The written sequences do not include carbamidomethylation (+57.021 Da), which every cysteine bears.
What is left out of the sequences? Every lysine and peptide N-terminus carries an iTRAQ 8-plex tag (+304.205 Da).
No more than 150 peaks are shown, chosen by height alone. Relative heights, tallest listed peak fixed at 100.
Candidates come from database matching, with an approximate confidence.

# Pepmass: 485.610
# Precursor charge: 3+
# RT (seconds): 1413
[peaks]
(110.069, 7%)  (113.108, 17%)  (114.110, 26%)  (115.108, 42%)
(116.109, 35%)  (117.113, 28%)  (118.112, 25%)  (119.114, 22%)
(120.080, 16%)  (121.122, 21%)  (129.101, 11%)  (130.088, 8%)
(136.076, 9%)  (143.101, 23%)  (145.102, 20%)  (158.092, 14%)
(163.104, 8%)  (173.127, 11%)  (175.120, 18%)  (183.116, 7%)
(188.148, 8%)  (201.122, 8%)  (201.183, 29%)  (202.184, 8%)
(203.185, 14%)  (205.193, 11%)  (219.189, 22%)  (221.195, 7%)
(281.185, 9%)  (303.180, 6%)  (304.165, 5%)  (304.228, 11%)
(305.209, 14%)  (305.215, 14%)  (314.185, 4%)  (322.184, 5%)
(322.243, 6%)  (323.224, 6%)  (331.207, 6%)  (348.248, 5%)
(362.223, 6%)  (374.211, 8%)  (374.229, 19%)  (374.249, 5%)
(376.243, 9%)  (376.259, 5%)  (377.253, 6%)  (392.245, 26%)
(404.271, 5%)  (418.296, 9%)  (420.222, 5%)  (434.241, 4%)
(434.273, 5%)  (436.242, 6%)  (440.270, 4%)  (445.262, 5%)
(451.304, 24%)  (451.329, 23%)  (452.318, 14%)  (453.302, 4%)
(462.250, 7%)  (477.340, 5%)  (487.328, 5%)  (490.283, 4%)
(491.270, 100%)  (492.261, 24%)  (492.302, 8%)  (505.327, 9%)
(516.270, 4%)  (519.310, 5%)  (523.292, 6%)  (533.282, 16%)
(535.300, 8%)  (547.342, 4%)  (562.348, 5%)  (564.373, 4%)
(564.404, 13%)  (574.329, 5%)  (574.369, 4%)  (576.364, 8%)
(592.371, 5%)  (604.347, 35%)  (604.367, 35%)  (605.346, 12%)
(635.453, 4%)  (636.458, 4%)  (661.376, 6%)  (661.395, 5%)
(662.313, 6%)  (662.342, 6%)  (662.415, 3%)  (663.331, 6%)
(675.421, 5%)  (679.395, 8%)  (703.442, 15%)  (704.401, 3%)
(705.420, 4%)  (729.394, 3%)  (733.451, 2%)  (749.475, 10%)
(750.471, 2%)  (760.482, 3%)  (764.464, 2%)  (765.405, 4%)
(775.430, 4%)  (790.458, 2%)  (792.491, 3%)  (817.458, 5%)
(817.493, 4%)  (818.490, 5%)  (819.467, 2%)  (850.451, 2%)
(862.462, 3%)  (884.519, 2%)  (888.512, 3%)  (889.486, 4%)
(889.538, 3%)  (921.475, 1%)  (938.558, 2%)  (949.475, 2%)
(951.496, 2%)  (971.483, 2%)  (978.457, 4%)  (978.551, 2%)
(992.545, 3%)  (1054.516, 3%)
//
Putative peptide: SLSSPLPFFR
Match confidence: very likely, 90%
Other candidates: nothing close
Mods: only the fixed ones
Formula: C62[13C]7H107N16[15N]O17
Calculated mass: 1453.8236 Da
Matched intensity: 27%
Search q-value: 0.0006
Assigned peaks: 113.108 = tag reporter; 114.110 = tag reporter; 115.108 = tag reporter; 116.109 = tag reporter; 117.113 = tag reporter; 118.112 = tag reporter; 119.114 = tag reporter; 121.122 = tag reporter; 158.092 = y1-NH3; 175.120 = y1; 305.215 = whole tag; 322.184 = y2; 392.245 = b1; 477.340 = a2; 487.328 = b2-H2O; 505.327 = b2; 523.292 = y9-H2O²⁺; 564.373 = a3; 592.371 = b3; 661.376 = b4-H2O; 679.395 = b4; 889.538 = b6

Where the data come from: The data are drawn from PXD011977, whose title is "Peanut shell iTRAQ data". Sample from Arachis hypogaea. The sample: run type: fraction series; material: shell; extract: high-pH reversed-phase peptide fraction; itraq channels: mixed treatment conditions. Proteins were proteolysed with trypsin. Instrument used: TripleTOF 5600.